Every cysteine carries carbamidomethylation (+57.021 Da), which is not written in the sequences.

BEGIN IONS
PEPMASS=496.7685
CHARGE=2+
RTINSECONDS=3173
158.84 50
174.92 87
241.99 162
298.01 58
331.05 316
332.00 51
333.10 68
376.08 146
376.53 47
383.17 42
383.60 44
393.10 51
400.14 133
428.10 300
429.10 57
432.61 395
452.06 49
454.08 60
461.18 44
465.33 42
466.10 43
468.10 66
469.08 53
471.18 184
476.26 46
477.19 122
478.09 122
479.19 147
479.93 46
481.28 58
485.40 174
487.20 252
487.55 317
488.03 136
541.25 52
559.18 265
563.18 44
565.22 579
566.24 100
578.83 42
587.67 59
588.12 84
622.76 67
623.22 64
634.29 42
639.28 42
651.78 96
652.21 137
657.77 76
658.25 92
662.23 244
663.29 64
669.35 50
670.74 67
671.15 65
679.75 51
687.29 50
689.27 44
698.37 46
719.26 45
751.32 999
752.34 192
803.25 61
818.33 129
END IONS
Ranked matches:
#1 AGIWAYGVR | 0.99
PTMs: none; Formula: C47H69N13O11; Theoretical neutral mass: 991.5240 Da; Explained intensity: 58%; Bond coverage: 7 of 8; Order not fixed by the main ion series: A5-Y6
Peak identities:
174.92 → y1
331.05 → y3
565.22 → y5
751.32 → y6
376.08 → y6^2
432.61 → y7^2
461.18 → y8^2
241.99 → b3
428.10 → b4
662.23 → b6
719.26 → b7
818.33 → b8
477.19 → y4-NH3
400.14 → a4
471.18 → a5
487.55 → prec-H2O^2
429.10 → b4 iso1
566.24 → y5 iso1
663.29 → b6 iso1
752.34 → y6 iso1

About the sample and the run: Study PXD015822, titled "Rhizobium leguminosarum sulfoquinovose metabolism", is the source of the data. The sample material stems from Rhizobium cf. leguminosarum. Sample conditions: material: whole cell lysate; treatment: sulfoquinovose. Enzyme used for proteolysis: trypsin. Fragmentation by CID; spectra measured on LTQ Orbitrap Elite. MS2 resolution: low (0.5 m/z tolerance).